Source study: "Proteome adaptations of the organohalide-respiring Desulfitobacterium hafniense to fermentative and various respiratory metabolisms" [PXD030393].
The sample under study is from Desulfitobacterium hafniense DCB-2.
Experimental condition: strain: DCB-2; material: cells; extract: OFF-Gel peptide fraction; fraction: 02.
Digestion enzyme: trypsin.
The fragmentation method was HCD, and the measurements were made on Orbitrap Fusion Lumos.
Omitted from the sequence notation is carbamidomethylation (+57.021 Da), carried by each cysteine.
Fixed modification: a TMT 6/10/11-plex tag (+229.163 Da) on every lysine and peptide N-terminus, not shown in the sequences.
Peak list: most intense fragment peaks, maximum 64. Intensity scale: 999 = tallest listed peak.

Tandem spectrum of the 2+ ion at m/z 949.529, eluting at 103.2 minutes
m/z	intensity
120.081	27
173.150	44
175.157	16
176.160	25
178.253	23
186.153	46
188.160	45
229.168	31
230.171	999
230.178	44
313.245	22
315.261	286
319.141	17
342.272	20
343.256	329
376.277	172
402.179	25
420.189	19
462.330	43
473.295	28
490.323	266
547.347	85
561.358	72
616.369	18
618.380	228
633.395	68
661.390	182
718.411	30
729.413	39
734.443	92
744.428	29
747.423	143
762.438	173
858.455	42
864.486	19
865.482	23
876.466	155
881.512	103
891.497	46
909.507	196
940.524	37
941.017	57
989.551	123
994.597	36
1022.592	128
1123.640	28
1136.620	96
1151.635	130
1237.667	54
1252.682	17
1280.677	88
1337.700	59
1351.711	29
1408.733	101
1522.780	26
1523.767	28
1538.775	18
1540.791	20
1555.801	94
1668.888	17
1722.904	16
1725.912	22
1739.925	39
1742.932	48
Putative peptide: IFGNTFLEEGANK
Probability: 99%
Elemental formula: C81[13C]8H138N18[15N]2O25; Monoisotopic mass: 1897.0351 Da; Intensity explained: 89%; Backbone bonds with an ion: 12 of 12; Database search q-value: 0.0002; Taxon: Desulfitobacterium hafniense; Neutral mass: 1897.043 Da; Order not shown by the fragments: none
Labelled peaks:
mz,ion
120.081,Imm-F
230.171,tag ion
315.261,a1
319.141,int. FGN
343.256,b1
376.277,y1
420.189,int. FGNT
462.330,a2
473.295,y2-NH3
490.323,b2
547.347,b3
561.358,y3
618.380,y4
633.395,a4
661.390,b4
729.413,y5-H2O
734.443,a5
744.428,b5-H2O
747.423,y5
762.438,b5
858.455,y6-H2O
876.466,y6
881.512,a6
891.497,b6-H2O
909.507,b6
940.524,p-H2O^2
941.017,p-NH3^2
989.551,y7
994.597,a7
1022.592,b7
1123.640,a8
1136.620,y8
1151.635,b8
1237.667,y9
1252.682,a9
1280.677,b9
1337.700,b10
1351.711,y10
1408.733,b11
1522.780,b12
1538.775,y12-NH3
1555.801,y12